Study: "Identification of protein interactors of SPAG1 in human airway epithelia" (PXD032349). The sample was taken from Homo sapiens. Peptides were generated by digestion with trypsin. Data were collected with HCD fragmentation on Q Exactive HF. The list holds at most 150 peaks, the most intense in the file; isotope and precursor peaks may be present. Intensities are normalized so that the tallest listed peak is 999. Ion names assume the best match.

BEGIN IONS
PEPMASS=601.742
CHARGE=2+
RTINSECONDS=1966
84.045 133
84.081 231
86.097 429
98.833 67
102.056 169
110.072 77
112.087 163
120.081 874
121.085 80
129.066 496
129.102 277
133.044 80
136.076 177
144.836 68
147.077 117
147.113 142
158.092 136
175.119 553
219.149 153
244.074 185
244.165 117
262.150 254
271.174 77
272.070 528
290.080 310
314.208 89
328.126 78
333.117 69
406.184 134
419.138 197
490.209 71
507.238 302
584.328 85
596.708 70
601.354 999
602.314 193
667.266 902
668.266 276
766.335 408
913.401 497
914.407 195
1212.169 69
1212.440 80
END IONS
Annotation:
y1 +R 175.12
y3 +AC(cam) 406.18
y4 +T 507.24
y5 +C(cam) 667.27
y6 +V 766.34
y7 +F 913.40
b2 +EC(cam) 290.08
y1-NH3 158.09
y4-NH3 490.21
b2-H2O 272.07
b3-H2O 419.14
a1 102.06
immonium E-H2O 84.05
immonium R-NH3 112.09
immonium F 120.08
immonium C(cam) 133.04
immonium F 13C 121.09
y5 13C 668.27
y7 13C 914.41
Candidates, best first:
  EC(cam)FVC(cam)TAC(cam)R (99%)
Molecular formula: C47H75N15O16S3 | Explained intensity: 57% | Backbone bonds with an ion: 6 of 8 | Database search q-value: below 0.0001 | Protein: Four and a half LIM domains protein 2 (FHL2, Q14192) | Position in protein: 184-192 | Organism: Homo sapiens | Precursor neutral mass: 1201.469 Da | Order not fixed by the main ion series: E1-C2, A7-C8